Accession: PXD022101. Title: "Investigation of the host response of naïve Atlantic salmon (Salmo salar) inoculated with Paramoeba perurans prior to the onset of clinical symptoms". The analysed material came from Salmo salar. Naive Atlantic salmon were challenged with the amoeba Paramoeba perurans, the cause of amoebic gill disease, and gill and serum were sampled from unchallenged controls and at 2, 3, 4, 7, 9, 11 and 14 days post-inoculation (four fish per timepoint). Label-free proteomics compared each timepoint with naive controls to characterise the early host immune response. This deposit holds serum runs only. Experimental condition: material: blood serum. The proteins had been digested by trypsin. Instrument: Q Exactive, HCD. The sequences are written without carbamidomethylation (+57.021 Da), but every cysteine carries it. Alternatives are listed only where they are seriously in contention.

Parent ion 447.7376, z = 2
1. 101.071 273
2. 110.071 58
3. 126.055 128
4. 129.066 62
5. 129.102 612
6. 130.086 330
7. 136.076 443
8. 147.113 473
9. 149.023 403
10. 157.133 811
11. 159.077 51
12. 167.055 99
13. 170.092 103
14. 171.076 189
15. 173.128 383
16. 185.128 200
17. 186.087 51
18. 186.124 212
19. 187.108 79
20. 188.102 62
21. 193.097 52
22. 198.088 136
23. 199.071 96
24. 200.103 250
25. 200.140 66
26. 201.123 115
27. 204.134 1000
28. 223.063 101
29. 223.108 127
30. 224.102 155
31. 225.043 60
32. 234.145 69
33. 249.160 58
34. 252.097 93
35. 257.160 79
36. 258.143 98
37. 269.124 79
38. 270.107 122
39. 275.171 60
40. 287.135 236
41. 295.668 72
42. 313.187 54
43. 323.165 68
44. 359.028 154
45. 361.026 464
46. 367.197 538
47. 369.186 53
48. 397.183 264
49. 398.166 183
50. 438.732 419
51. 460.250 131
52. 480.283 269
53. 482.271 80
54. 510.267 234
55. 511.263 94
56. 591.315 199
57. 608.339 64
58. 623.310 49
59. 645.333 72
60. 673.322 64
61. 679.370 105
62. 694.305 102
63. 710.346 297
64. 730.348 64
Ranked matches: {"QSAQLYGK": "99%"}
Chemical formula: C39H63N11O13; Calculated monoisotopic mass: 893.4607 Da; Error: -0.0 ppm; Bonds covered: 6 of 7; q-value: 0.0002; Order not fixed by the main ion series: Q1-S2
Labelled peaks: y1 = 147.113; y2 = 204.134; y3 = 367.197; y4 = 480.283; y5 = 608.339; y6 = 679.370; b3 = 287.135; y1-18 = 129.102; y1-17 = 130.086; y2-18 = 186.124; y2-17 = 187.108; y5-17 = 591.315; b2-18 = 198.088; b2-17 = 199.071; b3-18 = 269.124; b3-17 = 270.107; b4-18 = 397.183; b4-17 = 398.166; b5-18 = 510.267; b7-18 = 730.348; a1 = 101.071; a2 = 188.102; precursor-18(2+) = 438.732; int. SA = 159.077; int. AQ = 200.103; int. AQL = 313.187; immonium Y = 136.076